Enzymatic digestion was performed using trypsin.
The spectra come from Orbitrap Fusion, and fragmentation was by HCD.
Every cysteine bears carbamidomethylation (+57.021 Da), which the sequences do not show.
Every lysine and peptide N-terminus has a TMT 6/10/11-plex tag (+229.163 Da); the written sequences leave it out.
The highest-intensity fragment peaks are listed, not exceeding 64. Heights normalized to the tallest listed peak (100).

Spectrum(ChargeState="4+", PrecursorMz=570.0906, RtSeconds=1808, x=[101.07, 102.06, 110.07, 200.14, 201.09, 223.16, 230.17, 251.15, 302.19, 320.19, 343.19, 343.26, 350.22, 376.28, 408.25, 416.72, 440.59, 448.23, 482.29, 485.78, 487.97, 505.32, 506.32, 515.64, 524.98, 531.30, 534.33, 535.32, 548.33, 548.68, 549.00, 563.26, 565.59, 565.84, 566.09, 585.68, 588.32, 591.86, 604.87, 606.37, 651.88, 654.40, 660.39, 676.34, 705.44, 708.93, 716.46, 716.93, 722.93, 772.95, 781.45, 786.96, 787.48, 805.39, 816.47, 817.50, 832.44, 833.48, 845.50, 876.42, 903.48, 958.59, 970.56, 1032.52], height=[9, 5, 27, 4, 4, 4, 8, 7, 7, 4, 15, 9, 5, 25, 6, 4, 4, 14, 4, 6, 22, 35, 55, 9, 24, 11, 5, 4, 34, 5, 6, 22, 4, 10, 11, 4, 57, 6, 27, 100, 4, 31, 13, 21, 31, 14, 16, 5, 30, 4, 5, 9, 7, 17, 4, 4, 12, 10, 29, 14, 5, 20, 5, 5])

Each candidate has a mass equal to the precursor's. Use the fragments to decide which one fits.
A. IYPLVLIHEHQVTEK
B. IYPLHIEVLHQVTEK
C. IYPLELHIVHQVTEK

IYPLELHIVHQVTEK, choice C. Matching the b and y ions to the spectrum gives 16 for A, 18 for B and 24 for C.

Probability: 99%
Matched peaks:
y3 606.37
b2 506.32
y2 505.32
b7²⁺ 548.33
y4 705.44
b9²⁺ 654.40
b10²⁺ 722.93
b5 845.50
imm. H 110.07
b8²⁺ 604.87
y1 376.28
b11³⁺ 524.98
b6 958.59
b4 716.46
y9²⁺ 660.39
p-NH3⁴⁺ 13C 566.09
p-NH3⁴⁺ 565.84
imm. Q 101.07
b1 343.26
b11²⁺ 786.96
whole tag 230.17
internal LH 251.15
y5-H2O²⁺ 408.25
y8²⁺ 591.86
y6²⁺ 485.78
internal HIV 350.22
y6 970.56
imm. E 102.06
y10²⁺ 716.93
y11²⁺ 781.45
b10³⁺ 482.29
y9-NH3²⁺ 651.88
y9³⁺ 440.59
y5-NH3 816.47
internal LH-CO 223.16
p-H2O⁴⁺ 565.59
y7²⁺ 535.32